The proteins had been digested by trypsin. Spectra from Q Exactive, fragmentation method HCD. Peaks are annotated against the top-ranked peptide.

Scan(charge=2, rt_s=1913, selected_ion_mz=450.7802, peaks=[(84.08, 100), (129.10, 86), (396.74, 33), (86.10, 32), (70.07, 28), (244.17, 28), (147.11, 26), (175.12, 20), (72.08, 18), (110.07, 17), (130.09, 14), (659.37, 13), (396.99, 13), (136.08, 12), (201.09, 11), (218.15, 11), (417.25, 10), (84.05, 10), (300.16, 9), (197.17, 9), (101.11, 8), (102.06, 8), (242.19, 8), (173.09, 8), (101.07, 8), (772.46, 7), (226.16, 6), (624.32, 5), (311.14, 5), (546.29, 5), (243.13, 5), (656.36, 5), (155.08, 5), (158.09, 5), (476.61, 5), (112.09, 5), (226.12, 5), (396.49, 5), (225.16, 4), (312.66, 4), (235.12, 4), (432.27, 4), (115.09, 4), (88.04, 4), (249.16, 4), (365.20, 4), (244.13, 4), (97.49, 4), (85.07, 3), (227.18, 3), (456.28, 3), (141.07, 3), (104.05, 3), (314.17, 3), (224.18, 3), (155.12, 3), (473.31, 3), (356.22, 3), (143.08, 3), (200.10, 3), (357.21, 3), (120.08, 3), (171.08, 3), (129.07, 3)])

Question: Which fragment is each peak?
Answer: 147.11 (y1); 218.15 (y2); 417.25 (y4); 546.29 (y5); 659.37 (y6); 772.46 (y7); 242.19 (b2); 129.10 (y1-H2O); 130.09 (y1-NH3); 224.18 (b2-H2O); 225.16 (b2-NH3); 101.11 (a1); 314.17 (internal LEA); 356.22 (internal LLE); 84.05 (imm(E-H2O)); 84.08 (imm(K-NH3)); 86.10 (imm(L/I)); 101.07 (imm(Q)); 102.06 (imm(E))

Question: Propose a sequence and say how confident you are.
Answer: KLLEAQAK
ID confidence: near certain, 98%

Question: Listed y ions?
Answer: y1, y2, y4, y5, y6 and y7.